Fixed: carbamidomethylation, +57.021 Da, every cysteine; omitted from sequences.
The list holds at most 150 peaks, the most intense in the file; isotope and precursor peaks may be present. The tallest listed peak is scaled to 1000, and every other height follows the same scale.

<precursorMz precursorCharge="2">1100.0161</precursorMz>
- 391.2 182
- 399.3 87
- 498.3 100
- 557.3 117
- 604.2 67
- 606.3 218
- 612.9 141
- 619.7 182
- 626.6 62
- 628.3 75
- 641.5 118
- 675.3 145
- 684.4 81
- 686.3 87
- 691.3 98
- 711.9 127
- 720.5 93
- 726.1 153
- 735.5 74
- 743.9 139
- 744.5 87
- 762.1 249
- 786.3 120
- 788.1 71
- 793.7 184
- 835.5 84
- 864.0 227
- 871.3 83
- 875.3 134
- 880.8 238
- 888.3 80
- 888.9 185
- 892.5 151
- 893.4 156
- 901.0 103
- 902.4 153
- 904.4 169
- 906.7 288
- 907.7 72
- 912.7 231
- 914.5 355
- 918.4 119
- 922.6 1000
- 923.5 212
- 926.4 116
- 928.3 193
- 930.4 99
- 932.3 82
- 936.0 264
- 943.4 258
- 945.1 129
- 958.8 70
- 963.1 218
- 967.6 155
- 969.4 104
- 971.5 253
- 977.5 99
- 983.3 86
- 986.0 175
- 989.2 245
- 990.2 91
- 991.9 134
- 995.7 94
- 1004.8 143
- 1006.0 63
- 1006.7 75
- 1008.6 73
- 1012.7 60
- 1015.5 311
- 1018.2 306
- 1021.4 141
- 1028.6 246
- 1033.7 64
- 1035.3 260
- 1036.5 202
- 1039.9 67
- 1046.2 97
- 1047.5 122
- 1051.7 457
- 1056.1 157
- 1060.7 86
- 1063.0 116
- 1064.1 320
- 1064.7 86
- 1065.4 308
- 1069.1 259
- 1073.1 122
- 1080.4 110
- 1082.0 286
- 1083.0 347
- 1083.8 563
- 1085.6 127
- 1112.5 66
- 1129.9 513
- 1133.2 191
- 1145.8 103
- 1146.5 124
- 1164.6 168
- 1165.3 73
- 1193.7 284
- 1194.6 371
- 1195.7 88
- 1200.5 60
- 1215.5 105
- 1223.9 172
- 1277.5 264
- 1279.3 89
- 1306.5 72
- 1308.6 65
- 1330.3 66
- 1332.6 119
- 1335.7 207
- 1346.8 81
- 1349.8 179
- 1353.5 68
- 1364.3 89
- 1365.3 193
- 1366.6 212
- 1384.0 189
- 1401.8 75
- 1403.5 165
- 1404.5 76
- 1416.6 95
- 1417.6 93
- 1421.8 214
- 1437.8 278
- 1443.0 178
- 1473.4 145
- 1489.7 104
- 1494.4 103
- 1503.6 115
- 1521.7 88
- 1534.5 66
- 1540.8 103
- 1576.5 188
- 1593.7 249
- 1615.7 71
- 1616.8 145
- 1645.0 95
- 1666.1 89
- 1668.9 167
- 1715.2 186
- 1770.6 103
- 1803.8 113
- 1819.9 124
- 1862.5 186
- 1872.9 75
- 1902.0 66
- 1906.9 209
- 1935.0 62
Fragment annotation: y5 (606.3); y6 (720.5); y7 (835.5); y8 (922.6); y11 (1193.7); y12 (1306.5); y13 (1437.8); b6 (691.3); b7 (762.1); b8 (893.4); b9 (1006.7); b11 (1164.6); b12 (1277.5); b15 (1593.7); y18-H2O (1935.0); b8-H2O (875.3); b11-H2O (1146.5); y8 isotope (923.5)
First choice: VFEGEEAMLSALSDNPQSFK
Probability: 0.90
Formula: C96H147N23O34S; Bond coverage: 9 of 19; Neutral mass: 2198.018 Da

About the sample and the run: Sample: Ceratopteris richardii. Digestion: trypsin. The spectra were recorded on Orbitrap Fusion. Fragment tolerance: 0.5 m/z.